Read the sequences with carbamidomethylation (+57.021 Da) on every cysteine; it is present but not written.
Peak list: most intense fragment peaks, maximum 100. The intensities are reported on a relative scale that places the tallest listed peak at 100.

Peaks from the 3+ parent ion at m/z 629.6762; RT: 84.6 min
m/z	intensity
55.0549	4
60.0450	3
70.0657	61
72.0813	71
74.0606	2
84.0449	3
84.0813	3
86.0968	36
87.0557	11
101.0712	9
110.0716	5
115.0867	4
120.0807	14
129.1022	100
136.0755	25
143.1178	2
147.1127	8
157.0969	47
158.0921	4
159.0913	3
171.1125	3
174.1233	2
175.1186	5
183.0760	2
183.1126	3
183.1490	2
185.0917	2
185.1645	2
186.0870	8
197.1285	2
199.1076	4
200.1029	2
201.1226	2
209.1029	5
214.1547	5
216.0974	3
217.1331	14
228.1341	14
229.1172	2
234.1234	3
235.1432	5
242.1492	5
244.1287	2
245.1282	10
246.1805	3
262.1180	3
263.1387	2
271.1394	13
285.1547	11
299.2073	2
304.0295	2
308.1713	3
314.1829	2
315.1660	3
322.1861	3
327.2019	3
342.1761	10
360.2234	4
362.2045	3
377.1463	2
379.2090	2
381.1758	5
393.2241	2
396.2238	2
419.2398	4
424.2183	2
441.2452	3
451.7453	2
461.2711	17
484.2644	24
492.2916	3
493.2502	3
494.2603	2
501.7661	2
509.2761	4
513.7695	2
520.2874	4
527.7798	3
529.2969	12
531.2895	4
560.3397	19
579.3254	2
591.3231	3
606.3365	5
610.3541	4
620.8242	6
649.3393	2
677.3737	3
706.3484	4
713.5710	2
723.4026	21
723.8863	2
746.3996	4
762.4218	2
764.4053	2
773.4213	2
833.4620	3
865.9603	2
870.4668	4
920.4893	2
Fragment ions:
  60.0450 imm S
  70.0657 imm P
  72.0813 imm V
  74.0606 y1++
  84.0813 imm K-NH3
  86.0968 imm L/I
  87.0557 imm N
  110.0716 imm H
  120.0807 imm F
  129.1022 a2
  136.0755 imm Y
  143.1178 AV-CO internal
  147.1127 y1
  157.0969 b2
  158.0921 NA-CO internal
  171.1125 AV internal
  183.1126 VT-H2O internal
  185.0917 SP internal
  186.0870 NA internal
  201.1226 VT internal
  209.1029 AH internal
  216.0974 TN internal
  217.1331 PF-CO internal
  235.1432 YV-CO internal
  242.1492 AVA internal
  245.1282 PF internal
  246.1805 y2
  263.1387 YV internal
  271.1394 b3
  285.1547 VNA internal
  308.1713 VAH internal
  314.1829 a4
  315.1660 VTN internal
  322.1861 AHL internal
  342.1761 b4
  360.2234 y3
  362.2045 y6++
  379.2090 AVAH internal
  393.2241 AHLA internal
  424.2183 b5-NH3
  441.2452 b5
  451.7453 b10-H2O++
  461.2711 y4
  484.2644 y8++
  509.2761 b11++
  527.7798 y9++
  560.3397 y5
  649.3393 b7
  723.4026 y6
  723.8863 y13++
  762.4218 b8
  764.4053 b15++
  773.4213 y14++
  833.4620 b9
  865.9603 y16++
  870.4668 y7
  920.4893 b10
Possible sequences:
1. GVNAVAHLASPFYVTNVK - very strong
Mods: none; Formula: C87H135N23O24; Precursor mass error: +0.9 ppm; Intensity explained: 80%; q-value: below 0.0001; Source protein: D-lactaldehyde dehydrogenase (CNAG_02182, J9VN11); Location: 77-94; Order taken from the database: G1-V2, A6-H7

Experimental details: This sample is of Cryptococcus neoformans VNI origin. Sample conditions: strain: clinical isolate 2807 (VNI); material: cytoplasmic protein extract of yeast cells; medium: minimal medium. The digest was prepared with trypsin. Instrument used: Q Exactive HF.